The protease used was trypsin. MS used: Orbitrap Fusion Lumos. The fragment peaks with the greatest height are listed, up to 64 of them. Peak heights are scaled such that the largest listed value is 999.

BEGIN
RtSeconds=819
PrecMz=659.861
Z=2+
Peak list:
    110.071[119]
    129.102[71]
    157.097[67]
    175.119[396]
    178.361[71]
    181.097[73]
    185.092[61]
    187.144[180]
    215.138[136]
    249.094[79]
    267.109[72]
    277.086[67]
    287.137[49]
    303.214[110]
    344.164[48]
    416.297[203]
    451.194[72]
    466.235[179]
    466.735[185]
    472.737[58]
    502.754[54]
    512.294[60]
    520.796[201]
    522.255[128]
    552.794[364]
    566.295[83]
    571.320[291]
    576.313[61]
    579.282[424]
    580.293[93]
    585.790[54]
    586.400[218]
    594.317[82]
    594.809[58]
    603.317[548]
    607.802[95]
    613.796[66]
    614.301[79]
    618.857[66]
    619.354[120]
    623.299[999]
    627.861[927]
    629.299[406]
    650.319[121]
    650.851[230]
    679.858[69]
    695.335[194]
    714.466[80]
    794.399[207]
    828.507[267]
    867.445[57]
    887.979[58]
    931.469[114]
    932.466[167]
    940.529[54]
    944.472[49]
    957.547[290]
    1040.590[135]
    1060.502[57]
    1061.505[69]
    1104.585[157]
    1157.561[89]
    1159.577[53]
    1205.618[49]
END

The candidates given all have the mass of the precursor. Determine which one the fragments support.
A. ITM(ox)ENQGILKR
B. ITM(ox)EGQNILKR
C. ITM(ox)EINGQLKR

A: ITM(ox)ENQGILKR. b and y ions matched: 12 for A, 10 for B and 10 for C.

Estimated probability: 0.99
Peaks accounted for:
parent-CH4SO 2+	627.861
y10 2+	603.317
y1	175.119
y9 2+	552.794
y10-CH4SO 2+	571.320
y8	957.547
y7	828.507
parent-H2O 2+	650.851
y5	586.400
y3	416.297
y9-CH4SO 2+	520.796
a2	187.144
y9	1104.585
b2	215.138
y9-CH4SO	1040.590
y2	303.214
y10-H2O 2+	594.317
y6	714.466
y10-NH3 2+	594.809
y8-NH3	940.529
y10	1205.618
b3-H2O	344.164